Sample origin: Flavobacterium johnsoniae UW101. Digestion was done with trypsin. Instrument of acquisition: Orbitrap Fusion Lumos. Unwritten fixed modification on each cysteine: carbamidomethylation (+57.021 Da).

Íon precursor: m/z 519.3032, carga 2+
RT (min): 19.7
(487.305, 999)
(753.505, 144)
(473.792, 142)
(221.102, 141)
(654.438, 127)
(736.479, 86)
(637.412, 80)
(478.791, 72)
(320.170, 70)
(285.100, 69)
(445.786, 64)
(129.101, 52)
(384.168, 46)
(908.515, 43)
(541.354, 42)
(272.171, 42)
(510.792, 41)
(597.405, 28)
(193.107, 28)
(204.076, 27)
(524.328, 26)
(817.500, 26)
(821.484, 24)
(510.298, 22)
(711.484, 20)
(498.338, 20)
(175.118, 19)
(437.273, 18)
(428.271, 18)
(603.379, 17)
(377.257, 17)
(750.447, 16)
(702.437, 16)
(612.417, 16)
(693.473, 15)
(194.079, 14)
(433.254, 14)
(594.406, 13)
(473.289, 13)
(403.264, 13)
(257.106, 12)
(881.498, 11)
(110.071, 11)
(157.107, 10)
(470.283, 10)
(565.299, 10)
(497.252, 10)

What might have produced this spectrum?
1. M[+15.9949]HVIIRPR [secure, 99%]

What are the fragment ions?
110.07 is Imm-H, 157.11 is y(1)-18, 175.12 is y(1), 221.10 is b(2)-64, 257.11 is a(2), 272.17 is y(2), 285.10 is b(2), 320.17 is b(3)-64, 377.26 is y(6)(2+), 384.17 is b(3), 428.27 is y(3), 433.25 is b(4)-64, 437.27 is y(7)-17(2+), 445.79 is y(7)(2+), 487.31 is precursor-64(2+), 497.25 is b(4), 510.30 is precursor-18(2+), 510.79 is precursor-17(2+), 524.33 is y(4)-17, 541.35 is y(4), 637.41 is y(5)-17, 654.44 is y(5), 702.44 is b(6)-64, 736.48 is y(6)-17, 753.51 is y(6)